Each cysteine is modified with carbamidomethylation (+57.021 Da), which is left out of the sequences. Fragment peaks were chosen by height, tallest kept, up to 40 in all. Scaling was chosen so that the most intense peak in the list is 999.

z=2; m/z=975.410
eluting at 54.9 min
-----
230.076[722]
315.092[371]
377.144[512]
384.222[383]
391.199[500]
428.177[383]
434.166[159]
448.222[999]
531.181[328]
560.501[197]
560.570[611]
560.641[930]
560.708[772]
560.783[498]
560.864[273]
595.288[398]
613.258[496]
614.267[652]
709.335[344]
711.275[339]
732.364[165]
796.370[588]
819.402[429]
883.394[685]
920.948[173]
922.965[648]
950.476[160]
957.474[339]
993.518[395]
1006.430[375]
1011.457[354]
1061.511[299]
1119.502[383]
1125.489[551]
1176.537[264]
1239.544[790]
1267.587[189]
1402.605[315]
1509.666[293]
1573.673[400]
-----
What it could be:
#1 NDFGNYNNQSSNFGPM(+15.99)K: 0.99
Modified residues: oxidation on M16; Elemental formula: C82H116N24O30S; Theoretical neutral mass: 1948.8010 Da; Share of listed intensity explained: 52%; Residues whose order the peaks leave open: N1-D2, P15-K17
Peaks accounted for: 230.076 b2; 377.144 b3; 384.222 y4-CH4SO; 391.199 y3; 434.166 b4; 448.222 y4; 531.181 b5-NH3; 595.288 y5; 709.335 y6; 711.275 b6; 732.364 y7-CH4SO; 796.370 y7; 819.402 y8-CH4SO; 883.394 y8; 1011.457 y9; 1125.489 y10; 1239.544 y11; 1402.605 y12; 1509.666 y14-CH4SO; 1573.673 y14

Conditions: Organism: Homo sapiens. Sample conditions: strain: NB4; material: cells; medium: RPMI-1640; method: label-free nanoLC-MS/MS, Q Exactive, Top10 HCD. Fragmentation used: HCD.